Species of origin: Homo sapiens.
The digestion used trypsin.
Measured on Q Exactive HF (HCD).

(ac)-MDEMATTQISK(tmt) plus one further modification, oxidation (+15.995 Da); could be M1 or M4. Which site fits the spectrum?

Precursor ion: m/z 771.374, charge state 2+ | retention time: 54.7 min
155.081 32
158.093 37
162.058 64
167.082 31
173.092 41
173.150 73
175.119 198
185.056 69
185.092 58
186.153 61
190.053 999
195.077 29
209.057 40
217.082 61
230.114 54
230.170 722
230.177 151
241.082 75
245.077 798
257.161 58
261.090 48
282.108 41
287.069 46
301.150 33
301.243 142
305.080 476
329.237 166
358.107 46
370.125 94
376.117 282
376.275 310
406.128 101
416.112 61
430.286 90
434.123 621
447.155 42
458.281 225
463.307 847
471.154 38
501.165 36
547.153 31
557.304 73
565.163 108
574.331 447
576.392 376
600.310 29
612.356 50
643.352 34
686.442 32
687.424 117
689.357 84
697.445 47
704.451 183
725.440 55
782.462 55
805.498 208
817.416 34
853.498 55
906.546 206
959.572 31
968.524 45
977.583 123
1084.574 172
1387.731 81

The modification sits at M1, so the peptide is (ac)-M(ox)DEMATTQISK(tmt). Evidence: b1 at 190.053, b2 at 305.080 and b3 at 434.123. Fits M1. Does not fit M4.

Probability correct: 99%
Peak identities: internal AT-18 (155.081), a1 (162.058), internal AT (173.092), b1 (190.053), internal DE-28 (217.082), internal TQ (230.114), whole tag (230.170), b2-64 (241.082), internal DE (245.077), internal EM (261.090), b2-18 (287.069), b2 (305.080), internal DEM-18 (358.107), b3-64 (370.125), internal DEM (376.117), y1 (376.275), a3 (406.128), b3-18 (416.112), b3 (434.123), internal DEMA (447.155), y2 (463.307), b4-64 (501.165), b4-18 (547.153), b4 (565.163), y3 (576.392), y4-18 (686.442), y4-17 (687.424), y4 (704.451), y5 (805.498), y6 (906.546), y7-18 (959.572), y7 (977.583)